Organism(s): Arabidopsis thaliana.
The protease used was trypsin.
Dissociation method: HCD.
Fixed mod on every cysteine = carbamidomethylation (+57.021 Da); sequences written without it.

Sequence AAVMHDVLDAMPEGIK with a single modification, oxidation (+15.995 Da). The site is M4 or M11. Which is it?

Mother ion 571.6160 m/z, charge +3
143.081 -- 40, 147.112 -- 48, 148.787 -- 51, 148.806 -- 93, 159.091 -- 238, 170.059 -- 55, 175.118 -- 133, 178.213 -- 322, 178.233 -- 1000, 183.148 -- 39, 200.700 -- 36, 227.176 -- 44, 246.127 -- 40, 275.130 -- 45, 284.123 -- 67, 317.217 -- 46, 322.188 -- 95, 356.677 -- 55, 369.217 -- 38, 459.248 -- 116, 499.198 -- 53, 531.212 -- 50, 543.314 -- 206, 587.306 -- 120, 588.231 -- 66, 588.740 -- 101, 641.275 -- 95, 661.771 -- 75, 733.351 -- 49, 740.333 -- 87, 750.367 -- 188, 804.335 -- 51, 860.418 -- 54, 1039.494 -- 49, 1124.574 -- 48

It is M4, and not M11, that fits b6 at 641.275, b7 at 740.333 and y8 at 860.418. With the modification at M4, the peptide reads AAVM[+15.9949]HDVLDAMPEGIK.

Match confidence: firm
Assigned peaks: 147.112 = y1, 317.217 = y3, 543.314 = y5, 860.418 = y8, 143.081 = b2, 641.275 = b6, 740.333 = b7, 1039.494 = b10